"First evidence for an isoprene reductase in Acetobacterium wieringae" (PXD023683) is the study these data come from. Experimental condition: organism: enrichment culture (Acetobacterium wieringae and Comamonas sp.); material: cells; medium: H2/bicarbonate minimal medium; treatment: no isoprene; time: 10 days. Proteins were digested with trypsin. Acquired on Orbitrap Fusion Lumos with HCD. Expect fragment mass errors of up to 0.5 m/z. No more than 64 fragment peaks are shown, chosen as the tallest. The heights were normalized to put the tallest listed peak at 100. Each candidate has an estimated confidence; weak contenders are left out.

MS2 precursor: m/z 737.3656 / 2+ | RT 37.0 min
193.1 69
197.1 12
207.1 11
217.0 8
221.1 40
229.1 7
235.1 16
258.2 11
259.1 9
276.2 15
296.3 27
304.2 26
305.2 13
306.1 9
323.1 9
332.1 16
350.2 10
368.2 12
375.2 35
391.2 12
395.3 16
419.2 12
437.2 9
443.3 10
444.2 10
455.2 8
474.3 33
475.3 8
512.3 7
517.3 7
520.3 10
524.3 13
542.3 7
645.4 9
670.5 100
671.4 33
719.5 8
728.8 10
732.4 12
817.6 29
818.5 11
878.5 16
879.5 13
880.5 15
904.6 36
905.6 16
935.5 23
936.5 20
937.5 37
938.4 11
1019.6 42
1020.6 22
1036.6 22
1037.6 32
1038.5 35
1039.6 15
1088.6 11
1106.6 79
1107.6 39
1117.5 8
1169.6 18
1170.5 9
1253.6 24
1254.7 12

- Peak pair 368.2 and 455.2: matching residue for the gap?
  The residue matching the gap of 87.0 is serine (S), residue mass 87.0.

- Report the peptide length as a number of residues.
  It has 13 residues.

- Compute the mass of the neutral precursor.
  The value is 1472.717 Da, the product of (m/z − 1.00728) and 2.

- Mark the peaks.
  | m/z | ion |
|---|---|
| 276.2 | y(2) |
| 375.2 | y(3) |
| 474.3 | y(4) |
| 670.5 | y(6) |
| 817.6 | y(7) |
| 904.6 | y(8) |
| 1019.6 | y(9) |
| 1106.6 | y(10) |
| 1253.6 | y(11) |
| 221.1 | b(2) |
| 368.2 | b(3) |
| 455.2 | b(4) |
| 258.2 | y(2)-H2O |
| 1088.6 | y(10)-H2O |
| 350.2 | b(3)-H2O |
| 437.2 | b(4)-H2O |
| 193.1 | a(2) |
| 542.3 | a(5) |
| 475.3 | y(4) isotope |
| 671.4 | y(6) isotope |
| 818.5 | y(7) isotope |
| 905.6 | y(8) isotope |
| 1020.6 | y(9) isotope |
| 1107.6 | y(10) isotope |
| 1254.7 | y(11) isotope |

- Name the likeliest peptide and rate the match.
  1. GYFSDSFPVVVEK | 99%

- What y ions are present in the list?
  y2, y3, y4, y6, y7, y8, y9, y10 and y11.